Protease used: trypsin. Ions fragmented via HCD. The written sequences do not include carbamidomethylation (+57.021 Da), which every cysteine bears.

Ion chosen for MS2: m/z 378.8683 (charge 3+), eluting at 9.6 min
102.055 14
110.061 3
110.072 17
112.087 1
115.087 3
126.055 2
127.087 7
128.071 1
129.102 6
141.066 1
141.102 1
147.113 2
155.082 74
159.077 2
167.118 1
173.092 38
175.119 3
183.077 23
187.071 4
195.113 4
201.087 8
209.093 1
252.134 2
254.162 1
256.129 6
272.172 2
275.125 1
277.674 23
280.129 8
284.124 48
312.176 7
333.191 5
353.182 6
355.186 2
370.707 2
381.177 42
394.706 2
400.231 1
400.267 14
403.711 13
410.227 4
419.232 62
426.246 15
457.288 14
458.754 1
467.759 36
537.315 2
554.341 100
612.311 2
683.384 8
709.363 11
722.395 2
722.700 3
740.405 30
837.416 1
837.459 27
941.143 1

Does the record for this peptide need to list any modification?
No modification to report.

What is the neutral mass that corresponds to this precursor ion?
That works out to 1133.583 Da: (m/z − 1.00728) × 3.

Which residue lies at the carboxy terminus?
That is lysine (K).

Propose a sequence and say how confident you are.
EAPPGEPGPRK [very strong, 99%]

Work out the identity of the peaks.
y5	554.341
internal PG	155.082
y8 2+	419.232
internal PGE	284.124
internal PPGE	381.177
a2	173.092
y9 2+	467.759
y7	740.405
y8	837.459
b2-H2O	183.077
y5 2+	277.674
y3	400.267
y4	457.288
a1	102.055
b3-H2O	280.129
b2	201.087
y6	683.384
internal PG-CO	127.087
y9 3+	312.176
y1-H2O	129.102
y6-H2O 2+	333.191
internal PP	195.113
y8-H2O 2+	410.227
internal GE	187.071
internal GE-CO	159.077
y5-NH3	537.315
y7 2+	370.707
y7-H2O	722.395
y1	147.113
internal PPG	252.134
y9-H2O 2+	458.754
internal PR	254.162
imm R-NH3	112.087
internal PP-CO	167.118